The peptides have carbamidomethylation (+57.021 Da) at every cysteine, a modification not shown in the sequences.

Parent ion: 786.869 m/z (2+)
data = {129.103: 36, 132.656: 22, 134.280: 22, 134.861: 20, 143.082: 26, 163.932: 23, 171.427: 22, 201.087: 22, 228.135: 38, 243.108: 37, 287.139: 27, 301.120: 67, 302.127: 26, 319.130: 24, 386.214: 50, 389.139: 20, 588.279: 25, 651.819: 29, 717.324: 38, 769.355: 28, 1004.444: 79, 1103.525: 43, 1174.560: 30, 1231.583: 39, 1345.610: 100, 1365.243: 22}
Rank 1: VQNGAVTWESDPNR
Certainty: 0.99
Molecular formula: C66H101N21O24
Monoisotopic mass: 1571.7328 Da
Bond coverage: 8 of 13
Measured neutral mass: 1571.723 Da
Fragment matches: 228.135 (b2), 386.214 (y3), 588.279 (y5), 717.324 (y6), 1004.444 (y8), 1103.525 (y9), 1174.560 (y10), 1231.583 (y11), 1345.610 (y12)

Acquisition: Species in the dataset: Lathyrus oleraceus and Aspergillus oryzae RIB40. Recorded for this sample: material: aqueous extract of colonized pea; time: 7 days; medium: whole yellow pea (solid-state fermentation). Digestion was done with trypsin. Tandem mass spectra were obtained on Orbitrap Exploris 480.